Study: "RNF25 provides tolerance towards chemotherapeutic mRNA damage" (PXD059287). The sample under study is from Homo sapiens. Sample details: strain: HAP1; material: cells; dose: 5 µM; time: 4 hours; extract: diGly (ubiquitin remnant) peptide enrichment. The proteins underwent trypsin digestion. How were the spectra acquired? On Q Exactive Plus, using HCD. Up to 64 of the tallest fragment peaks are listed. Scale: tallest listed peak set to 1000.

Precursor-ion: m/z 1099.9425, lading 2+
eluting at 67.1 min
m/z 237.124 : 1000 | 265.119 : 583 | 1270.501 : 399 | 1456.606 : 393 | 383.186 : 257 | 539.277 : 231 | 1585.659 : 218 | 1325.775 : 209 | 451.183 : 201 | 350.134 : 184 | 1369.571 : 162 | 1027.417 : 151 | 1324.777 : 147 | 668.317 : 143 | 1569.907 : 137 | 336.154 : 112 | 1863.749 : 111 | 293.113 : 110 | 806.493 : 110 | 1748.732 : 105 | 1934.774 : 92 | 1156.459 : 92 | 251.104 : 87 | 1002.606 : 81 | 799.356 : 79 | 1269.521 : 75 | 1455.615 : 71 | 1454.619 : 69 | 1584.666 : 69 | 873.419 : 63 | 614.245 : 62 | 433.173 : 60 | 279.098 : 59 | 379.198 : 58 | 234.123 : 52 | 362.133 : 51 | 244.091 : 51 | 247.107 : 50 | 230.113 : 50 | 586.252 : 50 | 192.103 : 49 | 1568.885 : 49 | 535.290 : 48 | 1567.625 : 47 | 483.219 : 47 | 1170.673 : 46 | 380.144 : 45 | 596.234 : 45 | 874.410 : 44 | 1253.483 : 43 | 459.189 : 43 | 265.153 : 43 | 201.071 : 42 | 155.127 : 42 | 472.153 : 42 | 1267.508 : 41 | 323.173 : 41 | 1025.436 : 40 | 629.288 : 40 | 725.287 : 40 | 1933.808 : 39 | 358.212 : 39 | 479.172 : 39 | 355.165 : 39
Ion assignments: y1+ 155.127 | y2+ 383.186 | y4+ 539.277 | y5+ 668.317 | y6+ 799.356 | y7+ 1027.417 | y8+ 1156.459 | y9+ 1270.501 | y10+ 1369.571 | y11+ 1456.606 | y12+ 1585.659 | y14+ 1863.749 | y15+ 1934.774 | b2+ 265.119 | b3+ 336.154 | b4+ 451.183 | b5+ 614.245 | y9-NH3+ 1253.483 | y12-H2O+ 1567.625 | b2-H2O+ 247.107 | b4-H2O+ 433.173 | b5-H2O+ 596.234 | b6-H2O+ 725.287 | a2+ 237.124 | a5+ 586.252 | int NE 244.091 | int DY-CO 251.104 | int DY 279.098 | int YE 293.113 | int YAD 350.134 | int YES-H2O 362.133 | int YES 380.144 | int NEC[+125.0477] 472.153
Top candidate: TYADYESVNEC[+125.0477]MEGVC[+125.0477]K[+8.0142]
Conf.: probable, 90%
Species: Homo sapiens